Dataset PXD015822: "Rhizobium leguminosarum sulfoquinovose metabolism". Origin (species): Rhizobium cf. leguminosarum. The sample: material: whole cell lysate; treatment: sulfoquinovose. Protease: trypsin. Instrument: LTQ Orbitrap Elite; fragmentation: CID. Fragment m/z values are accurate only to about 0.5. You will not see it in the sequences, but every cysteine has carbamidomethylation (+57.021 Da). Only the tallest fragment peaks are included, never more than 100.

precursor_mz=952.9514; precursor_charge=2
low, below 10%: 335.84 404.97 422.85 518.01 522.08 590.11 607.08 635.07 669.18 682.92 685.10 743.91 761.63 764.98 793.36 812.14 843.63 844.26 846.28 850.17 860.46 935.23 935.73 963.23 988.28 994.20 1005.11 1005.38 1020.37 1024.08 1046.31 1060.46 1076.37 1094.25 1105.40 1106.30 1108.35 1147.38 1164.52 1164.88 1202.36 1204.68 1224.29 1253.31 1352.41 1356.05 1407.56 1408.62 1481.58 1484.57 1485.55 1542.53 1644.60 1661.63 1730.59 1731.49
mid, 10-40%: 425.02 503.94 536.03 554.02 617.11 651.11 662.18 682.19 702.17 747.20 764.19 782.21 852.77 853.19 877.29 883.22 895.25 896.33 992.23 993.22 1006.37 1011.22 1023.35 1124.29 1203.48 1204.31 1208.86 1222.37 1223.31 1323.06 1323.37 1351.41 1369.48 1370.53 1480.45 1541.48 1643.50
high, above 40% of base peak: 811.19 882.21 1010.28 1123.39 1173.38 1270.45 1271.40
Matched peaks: [(425.02, "y3 +YSR"), (554.02, "y4 +E"), (682.19, "y5 +Q"), (811.19, "y6 +E"), (882.21, "y7 +A"), (1010.28, "y8 +Q"), (1123.39, "y9 +L"), (1270.45, "y10 +F"), (1369.48, "y11 +V"), (685.10, "y11 2+"), (1484.57, "y12 +D"), (1541.48, "y13 +G"), (852.77, "y14 2+ +Y"), (896.33, "y15 2+ +S"), (536.03, "b5"), (635.07, "b6 +V"), (782.21, "b7 +F"), (895.25, "b8 +L"), (1023.35, "b9 +Q"), (1094.25, "b10 +A"), (1223.31, "b11 +E"), (1351.41, "b12 +Q"), (1480.45, "b13 +E"), (1643.50, "b14 +Y"), (1730.59, "b15 +S"), (993.22, "y8-NH3"), (1105.40, "y9-H2O"), (1106.30, "y9-NH3"), (518.01, "b5-H2O"), (617.11, "b6-H2O"), (764.19, "b7-H2O"), (877.29, "b8-H2O"), (1005.38, "b9-H2O"), (1006.37, "b9-NH3"), (1076.37, "b10-H2O"), (607.08, "a6"), (812.14, "y6 isotope"), (883.22, "y7 isotope"), (994.20, "y8-NH3 isotope"), (1011.22, "y8 isotope"), (1124.29, "y9 isotope"), (1224.29, "b11 isotope"), (1271.40, "y10 isotope"), (1352.41, "b12 isotope"), (1370.53, "y11 isotope"), (1481.58, "b13 isotope"), (1485.55, "y12 isotope"), (1542.53, "y13 isotope"), (1644.60, "b14 isotope"), (1731.49, "b15 isotope")]
Sequence: ISYGDVFLQAEQEYSR
Chance of being right: 0.99
Alternatives: nothing close
Modified residues: none; Calculated mass: 1903.8952 Da; Intensity explained: 65%; Precursor neutral mass: 1903.888 Da; Stretches of unproven order: none